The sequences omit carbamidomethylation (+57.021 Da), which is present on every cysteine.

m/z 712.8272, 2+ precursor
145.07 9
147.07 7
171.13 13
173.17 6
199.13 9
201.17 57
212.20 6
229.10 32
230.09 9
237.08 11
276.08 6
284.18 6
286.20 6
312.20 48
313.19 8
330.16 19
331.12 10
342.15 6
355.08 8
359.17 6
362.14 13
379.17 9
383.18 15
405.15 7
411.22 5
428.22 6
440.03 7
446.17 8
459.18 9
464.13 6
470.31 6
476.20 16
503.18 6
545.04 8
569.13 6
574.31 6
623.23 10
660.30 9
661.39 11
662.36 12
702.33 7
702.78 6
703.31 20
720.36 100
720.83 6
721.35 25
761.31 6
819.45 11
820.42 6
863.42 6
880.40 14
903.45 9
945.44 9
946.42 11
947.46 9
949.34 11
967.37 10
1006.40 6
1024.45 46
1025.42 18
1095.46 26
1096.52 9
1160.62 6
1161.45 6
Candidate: DLTAGSCPFNSQK - 99%
Elemental formula: C59H93N17O22S | Theoretical neutral mass: 1423.6402 Da | Precursor error: -0.2 ppm | Backbone bonds with an ion: 10 of 12 | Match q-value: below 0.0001 | From protein: Pathogenesis related protein-like (Tery_2575, Q111Q2) | Location: 214-226 | Organism: Trichodesmium erythraeum | Observed mass: 1423.640 Da
Peak identities:
147.07  y1
362.14  y3
476.20  y4
623.23  y5
720.36  y6
880.40  y7
967.37  y8
1024.45  y9
1095.46  y10
229.10  b2
330.16  b3
949.34  b9
459.18  y4-NH3
702.33  y6-H2O
703.31  y6-NH3
863.42  y7-NH3
1006.40  y9-H2O
312.20  b3-H2O
383.18  b4-H2O
201.17  a2
1025.42  y9 isotope
1096.52  y10 isotope

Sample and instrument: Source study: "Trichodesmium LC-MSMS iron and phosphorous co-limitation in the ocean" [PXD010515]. Sample source (organism): Trichodesmium erythraeum IMS101. Recorded for this sample: strain: IMS101. Protease for the digest: trypsin. Spectra were acquired on Orbitrap Fusion. Fragments were measured at unit resolution, so match them within 0.5 m/z.